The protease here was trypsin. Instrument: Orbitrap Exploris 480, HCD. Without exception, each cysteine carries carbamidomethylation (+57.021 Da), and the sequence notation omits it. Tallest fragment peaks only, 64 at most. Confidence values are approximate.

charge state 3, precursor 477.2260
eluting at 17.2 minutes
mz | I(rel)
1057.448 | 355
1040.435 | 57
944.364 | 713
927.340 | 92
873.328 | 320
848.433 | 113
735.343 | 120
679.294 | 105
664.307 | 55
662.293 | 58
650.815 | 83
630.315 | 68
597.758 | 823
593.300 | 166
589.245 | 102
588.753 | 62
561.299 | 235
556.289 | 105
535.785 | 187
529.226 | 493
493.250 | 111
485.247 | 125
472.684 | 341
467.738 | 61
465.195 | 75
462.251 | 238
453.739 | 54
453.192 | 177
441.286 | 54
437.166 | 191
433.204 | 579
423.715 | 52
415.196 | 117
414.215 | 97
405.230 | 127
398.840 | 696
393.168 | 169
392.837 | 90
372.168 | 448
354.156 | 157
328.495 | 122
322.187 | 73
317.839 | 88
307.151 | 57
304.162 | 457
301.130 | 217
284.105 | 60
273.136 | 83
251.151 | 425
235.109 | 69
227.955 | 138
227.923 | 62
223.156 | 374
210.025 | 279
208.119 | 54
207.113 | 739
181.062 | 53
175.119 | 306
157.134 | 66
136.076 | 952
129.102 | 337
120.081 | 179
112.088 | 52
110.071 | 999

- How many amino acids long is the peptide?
  It has 11 residues.

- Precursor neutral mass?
  1428.656 Da [(m/z − 1.00728) × 3].

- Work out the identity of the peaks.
  175.12 y(1), 405.23 y(6)++, 462.25 y(7)++, 535.79 y(8)++, 593.30 y(9)++, 650.82 y(10)++, 453.74 y(7)-NH3++, 110.07 Imm-H, 112.09 Imm-R-NH3, 120.08 Imm-F

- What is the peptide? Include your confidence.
  EDDFNNRLNHR (confident)

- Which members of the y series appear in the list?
  y1, y6, y7, y8, y9 and y10.

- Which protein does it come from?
  Mitochondrial disaggregase (Clpb, Q60649, Mus musculus), residues 221 to 231.

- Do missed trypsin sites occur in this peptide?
  1: after R7.